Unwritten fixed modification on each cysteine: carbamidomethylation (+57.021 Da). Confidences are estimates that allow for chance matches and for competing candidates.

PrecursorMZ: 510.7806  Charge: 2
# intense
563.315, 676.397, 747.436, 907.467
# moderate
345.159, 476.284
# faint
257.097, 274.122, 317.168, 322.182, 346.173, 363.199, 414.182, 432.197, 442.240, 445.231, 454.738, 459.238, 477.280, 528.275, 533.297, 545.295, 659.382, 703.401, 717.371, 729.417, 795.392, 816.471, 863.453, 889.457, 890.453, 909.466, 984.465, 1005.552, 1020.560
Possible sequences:
1. ICALSITSR	99%
Modified residues: only the fixed ones
Formula: C42H77N13O14S
Precursor mass error: +3.2 ppm
Intensity explained: 86%
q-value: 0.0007
Neutral mass: 1019.547 Da
What each peak is: b2 at 274.122; a3 at 317.168; b3 at 345.159; y3-NH3 at 346.173; y3 at 363.199; y8-H2O 2+ at 445.231; y4 at 476.284; y5 at 563.315; y6 at 676.397; y7 at 747.436; y8-H2O at 889.457; y8 at 907.467

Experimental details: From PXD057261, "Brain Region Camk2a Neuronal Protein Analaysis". Organism of origin: Mus musculus. Sample details: extract: BONCAT-labelled protein enrichment (DBCO beads). The proteins were cleaved with trypsin. The data come from timsTOF Pro.